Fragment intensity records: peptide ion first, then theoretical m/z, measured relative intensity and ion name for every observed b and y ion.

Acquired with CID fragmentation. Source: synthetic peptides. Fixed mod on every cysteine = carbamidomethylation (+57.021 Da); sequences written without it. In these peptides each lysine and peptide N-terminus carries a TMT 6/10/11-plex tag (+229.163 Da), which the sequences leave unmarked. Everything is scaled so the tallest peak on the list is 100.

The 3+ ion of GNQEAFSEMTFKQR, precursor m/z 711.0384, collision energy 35
287.192 4 b1
303.178 4 y2
330.721 4 y3^2
401.235 12 b2
404.256 8 y4^2
454.779 12 y5^2
520.300 92 y6^2
529.293 24 b3
584.821 16 y7^2
628.337 24 y8^2
658.336 80 b4
660.435 28 y3
729.373 68 b5
737.390 76 y10^2
801.911 20 y11^2
807.504 20 y4
865.940 16 y12^2
876.441 36 b6
908.552 28 y5
914.969 28 b12^2
922.962 8 y13^2
963.473 16 b7
978.998 100 b13^2
1039.592 16 y6
1092.516 40 b8
1168.635 12 y7
1223.556 4 b9
1255.667 12 y8
1324.604 4 b10
1402.735 8 y9
1473.772 8 y10

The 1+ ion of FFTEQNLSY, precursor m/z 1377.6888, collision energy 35
496.240 3 y4
524.307 10 b2
625.355 11 b3
754.397 30 b4
854.389 5 y7
882.456 33 b5
996.499 75 b6
1001.457 1 y8
1109.583 100 b7
1196.615 67 b8

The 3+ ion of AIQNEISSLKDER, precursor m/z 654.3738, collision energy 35
301.207 3 b1
304.162 41 y2
414.291 4 b2
488.785 3 y6^2
532.301 1 y7^2
542.350 4 b3
588.843 13 y8^2
710.386 2 y10^2
771.966 5 b10^2
774.415 2 y11^2
785.435 11 b5
829.480 100 b11^2
889.530 1 y5
894.001 22 b12^2
898.520 2 b6
985.552 1 b7
1063.594 2 y7

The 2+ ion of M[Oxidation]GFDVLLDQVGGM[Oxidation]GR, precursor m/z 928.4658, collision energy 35
696.322 45 b4
720.346 82 y7
795.391 18 b5
835.373 18 y8
908.475 9 b6
948.457 9 y9
1021.559 18 b7
1061.541 18 y10
1136.586 100 b8
1160.609 64 y11
1363.713 9 b10
1479.726 9 y14

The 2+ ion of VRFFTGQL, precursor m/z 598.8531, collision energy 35
260.160 2 y2
317.182 2 y3
329.239 3 b1
390.242 3 b4^2
418.230 12 y4
440.766 9 b5^2
469.276 16 b6^2
485.340 9 b2
533.306 100 b7^2
565.298 2 y5
632.408 2 b3
712.366 1 y6
779.477 6 b4
868.468 6 y7
880.524 4 b5
937.546 9 b6
1065.604 5 b7